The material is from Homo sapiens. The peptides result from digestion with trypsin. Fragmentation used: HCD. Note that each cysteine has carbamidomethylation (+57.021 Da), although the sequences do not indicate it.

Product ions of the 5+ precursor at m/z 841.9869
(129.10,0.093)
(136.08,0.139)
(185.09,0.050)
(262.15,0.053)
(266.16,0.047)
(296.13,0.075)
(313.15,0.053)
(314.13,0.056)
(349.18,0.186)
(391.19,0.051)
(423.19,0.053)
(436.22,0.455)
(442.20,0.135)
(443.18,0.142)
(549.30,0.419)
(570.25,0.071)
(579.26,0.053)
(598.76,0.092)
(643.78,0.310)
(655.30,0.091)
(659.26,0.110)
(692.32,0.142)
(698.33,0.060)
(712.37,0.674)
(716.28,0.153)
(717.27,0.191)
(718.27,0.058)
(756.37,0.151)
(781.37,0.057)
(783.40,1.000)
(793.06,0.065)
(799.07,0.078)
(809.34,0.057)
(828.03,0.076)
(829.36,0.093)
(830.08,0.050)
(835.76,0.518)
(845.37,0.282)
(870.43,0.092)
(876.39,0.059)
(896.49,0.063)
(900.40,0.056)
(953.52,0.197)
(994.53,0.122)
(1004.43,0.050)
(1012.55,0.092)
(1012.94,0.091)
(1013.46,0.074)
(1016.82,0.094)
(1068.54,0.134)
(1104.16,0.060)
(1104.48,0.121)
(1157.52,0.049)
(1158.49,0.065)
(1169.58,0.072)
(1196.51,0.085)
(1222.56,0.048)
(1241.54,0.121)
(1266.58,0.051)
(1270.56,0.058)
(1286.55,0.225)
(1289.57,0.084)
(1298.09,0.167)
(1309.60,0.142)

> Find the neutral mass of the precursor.
4204.898 Da, from (m/z − 1.00728) × 5.

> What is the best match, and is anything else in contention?
1. KHMDSVM[+15.9949]PSQEPPVDDKNEDADLPSEETDGIAYISSSR - good, 90%
2. KHM[+15.9949]DSVMPSQEPPVDDKNEDADLPSEETDGIAYISSSR - speculative, 5%
Positional isomers that this scan does not fully resolve.

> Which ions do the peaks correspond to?
136.08 imm. Y; 185.09 PS internal; 262.15 y2; 266.16 b2; 296.13 PSE-H2O internal; 313.15 PSQ internal; 314.13 PSE internal; 349.18 y3; 423.19 b7++; 436.22 y4; 442.20 PSQE internal; 443.18 PSEE internal; 549.30 y5; 570.25 b10-H2O++; 579.26 b10++; 643.78 b11++; 659.26 PSEETD internal; 692.32 b12++; 698.33 b6; 712.37 y6; 781.37 b14-H2O++; 783.40 y7; 828.03 b22+++; 845.37 b7; 876.39 y24+++; 896.49 y8; 953.52 y9; 1013.46 y19++; 1068.54 y10; 1104.16 b30+++; 1157.52 b10; 1169.58 y11; 1222.56 b11-CH4SO; 1241.54 b22++; 1270.56 y35+++; 1286.55 b11; 1289.57 b23-NH3++; 1298.09 b23++

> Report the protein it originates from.
Protein kinase C zeta type (PRKCZ, Q05513), residues 182 to 219.